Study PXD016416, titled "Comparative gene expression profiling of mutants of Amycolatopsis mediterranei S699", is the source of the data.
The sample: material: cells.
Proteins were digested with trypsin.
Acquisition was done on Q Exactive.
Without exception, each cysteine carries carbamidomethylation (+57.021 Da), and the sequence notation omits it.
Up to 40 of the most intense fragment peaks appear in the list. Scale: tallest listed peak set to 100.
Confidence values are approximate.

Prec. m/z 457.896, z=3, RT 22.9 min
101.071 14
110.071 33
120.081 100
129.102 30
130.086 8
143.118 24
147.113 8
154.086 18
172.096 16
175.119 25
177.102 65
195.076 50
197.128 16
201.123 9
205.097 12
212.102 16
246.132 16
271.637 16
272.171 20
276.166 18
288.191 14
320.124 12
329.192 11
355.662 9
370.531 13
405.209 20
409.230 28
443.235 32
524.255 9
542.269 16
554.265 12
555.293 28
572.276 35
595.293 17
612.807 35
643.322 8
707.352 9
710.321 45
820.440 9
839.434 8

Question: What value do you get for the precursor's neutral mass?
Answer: 1370.666 Da, which is the difference m/z − 1.00728 multiplied by 3.

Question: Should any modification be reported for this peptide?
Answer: No, there is none to report.

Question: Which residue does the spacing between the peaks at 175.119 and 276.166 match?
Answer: The gap is 101.047, which matches threonine (T), residue mass 101.048.

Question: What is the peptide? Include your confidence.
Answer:
  FDNRPVTHETR | 99%

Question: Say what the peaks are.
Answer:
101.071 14 none
110.071 33 immonium H
120.081 100 immonium F
129.102 30 none
130.086 8 none
143.118 24 none
147.113 8 none
154.086 18 none
172.096 16 none
175.119 25 y1
177.102 65 none
195.076 50 none
197.128 16 none
201.123 9 none
205.097 12 none
212.102 16 none
246.132 16 none
271.637 16 y4 2+
272.171 20 none
276.166 18 y2
288.191 14 none
320.124 12 none
329.192 11 none
355.662 9 none
370.531 13 y9 3+
405.209 20 y3
409.230 28 none
443.235 32 none
524.255 9 y4-H2O
542.269 16 y4
554.265 12 none
555.293 28 y9 2+
572.276 35 none
595.293 17 none
612.807 35 y10 2+
643.322 8 none
707.352 9 none
710.321 45 none
820.440 9 none
839.434 8 y7